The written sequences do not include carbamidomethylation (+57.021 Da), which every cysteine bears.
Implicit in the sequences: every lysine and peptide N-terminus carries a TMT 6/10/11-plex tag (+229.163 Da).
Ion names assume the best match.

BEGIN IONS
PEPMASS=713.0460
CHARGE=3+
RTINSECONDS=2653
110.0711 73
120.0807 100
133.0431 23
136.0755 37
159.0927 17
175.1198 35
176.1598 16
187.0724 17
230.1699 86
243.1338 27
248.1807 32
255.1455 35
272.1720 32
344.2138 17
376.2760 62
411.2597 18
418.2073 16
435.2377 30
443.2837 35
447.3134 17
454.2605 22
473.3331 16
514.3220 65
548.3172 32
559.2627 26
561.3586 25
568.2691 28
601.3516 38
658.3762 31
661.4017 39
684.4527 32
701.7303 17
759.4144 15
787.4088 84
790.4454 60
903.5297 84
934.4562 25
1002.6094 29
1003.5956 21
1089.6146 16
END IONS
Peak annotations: 136.0755 [imm Y], 175.1198 [y1], 187.0724 [internal GE], 230.1699 [cleaved tag], 243.1338 [internal LE], 255.1455 [y2-NH3], 272.1720 [y2], 344.2138 [b1], 418.2073 [y3-NH3], 435.2377 [y3], 443.2837 [b2], 514.3220 [b3], 548.3172 [y4], 601.3516 [b4], 658.3762 [b5], 661.4017 [y5], 787.4088 [b6], 790.4454 [y6], 903.5297 [y7], 934.4562 [b7], 1002.6094 [y8], 1089.6146 [y9]
Proposed peptide: NVASGEM[+15.9949]NSVLEILYPR (firm)
Modified residues: oxidation on M7
Molecular formula: C90[13C]4H154N23[15N]O30S
Precursor error: +3.4 ppm
Share of listed intensity explained: 61%
Bonds covered: 16 of 16
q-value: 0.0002
Source protein: Cartilage acidic protein 1 (CRTAC1, Q9NQ79)
Residues: 516-532
Protein's organism: Homo sapiens
Stretches of unproven order: none

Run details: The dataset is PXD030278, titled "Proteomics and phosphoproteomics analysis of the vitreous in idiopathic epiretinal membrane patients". The sample was taken from Homo sapiens. Proteolysis: trypsin. Run on Orbitrap Exploris 480, fragmented with HCD.